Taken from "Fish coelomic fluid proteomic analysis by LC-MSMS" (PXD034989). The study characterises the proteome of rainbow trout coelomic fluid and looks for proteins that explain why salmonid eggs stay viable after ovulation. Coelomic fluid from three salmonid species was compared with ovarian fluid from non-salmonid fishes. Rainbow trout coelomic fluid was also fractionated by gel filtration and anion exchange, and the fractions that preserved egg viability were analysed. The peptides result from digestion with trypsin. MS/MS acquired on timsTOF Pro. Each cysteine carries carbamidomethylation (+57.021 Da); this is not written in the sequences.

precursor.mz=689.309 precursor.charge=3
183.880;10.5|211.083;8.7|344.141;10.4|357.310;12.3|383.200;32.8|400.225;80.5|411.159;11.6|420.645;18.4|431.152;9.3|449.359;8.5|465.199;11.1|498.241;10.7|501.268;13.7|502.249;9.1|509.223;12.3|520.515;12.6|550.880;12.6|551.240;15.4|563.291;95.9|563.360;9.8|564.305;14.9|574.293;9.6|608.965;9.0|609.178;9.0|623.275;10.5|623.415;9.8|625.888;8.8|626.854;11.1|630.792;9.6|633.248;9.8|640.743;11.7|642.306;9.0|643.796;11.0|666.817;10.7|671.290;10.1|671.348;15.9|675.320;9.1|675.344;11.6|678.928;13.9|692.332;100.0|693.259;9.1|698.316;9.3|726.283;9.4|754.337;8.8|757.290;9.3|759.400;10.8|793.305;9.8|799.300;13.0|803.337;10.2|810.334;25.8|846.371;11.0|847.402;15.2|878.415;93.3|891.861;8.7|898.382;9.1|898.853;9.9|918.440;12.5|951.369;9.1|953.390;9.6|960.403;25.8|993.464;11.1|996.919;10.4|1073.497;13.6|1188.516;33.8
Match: KYSFDGFDLDWEYPAGR [fairly confident, 90%]
Formula: C97H128N22O29
Theoretical neutral mass: 2064.9218 Da
Bond coverage: 7 of 16
Source protein: chitinase (LOC116043514, A0A8D0AGS5)
Location: 129-145
Neutral mass: 2064.905 Da
Peak annotations: 400.225 = y4+, 563.291 = y5+, 692.332 = y6+, 878.415 = y7+, 698.316 = b6+, 960.403 = b8+, 1073.497 = b9+, 1188.516 = b10+, 383.200 = y4-NH3+, 675.320 = y6-NH3+, 623.275 = b5-H2O+, 344.141 = internal-DLD, 431.152 = internal-DWE